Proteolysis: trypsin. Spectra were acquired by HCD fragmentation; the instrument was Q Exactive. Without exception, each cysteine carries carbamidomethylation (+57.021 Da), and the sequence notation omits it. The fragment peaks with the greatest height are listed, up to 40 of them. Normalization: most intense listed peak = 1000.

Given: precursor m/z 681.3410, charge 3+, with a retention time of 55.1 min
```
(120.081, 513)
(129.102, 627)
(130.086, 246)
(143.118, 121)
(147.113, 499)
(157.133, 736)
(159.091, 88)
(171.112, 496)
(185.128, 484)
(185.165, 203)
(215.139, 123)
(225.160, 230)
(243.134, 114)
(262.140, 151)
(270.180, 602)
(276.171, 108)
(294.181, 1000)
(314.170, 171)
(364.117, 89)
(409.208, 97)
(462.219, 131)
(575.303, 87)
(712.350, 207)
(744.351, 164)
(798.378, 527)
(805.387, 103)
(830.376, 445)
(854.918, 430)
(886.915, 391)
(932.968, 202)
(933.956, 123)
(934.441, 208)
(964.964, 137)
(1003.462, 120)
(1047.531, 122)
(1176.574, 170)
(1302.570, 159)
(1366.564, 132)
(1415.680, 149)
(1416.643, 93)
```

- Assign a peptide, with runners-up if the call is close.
  #1 LGVLGDWDRPYLTM(+15.99)DFK 99%

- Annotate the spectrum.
  147.113  y1
294.181  y2
409.208  y3
744.351  y11 2+
830.376  y13 2+
886.915  y14 2+
964.964  y16 2+
171.112  b2
270.180  b3
129.102  y1-H2O
130.086  y1-NH3
276.171  y2-H2O
712.350  y11-CH4SO 2+
798.378  y13-CH4SO 2+
854.918  y14-CH4SO 2+
932.968  y16-CH4SO 2+
143.118  a2
215.139  int LT
364.117  int TM(+15.99)D
120.081  Imm-F
159.091  Imm-W

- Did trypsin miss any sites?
  None.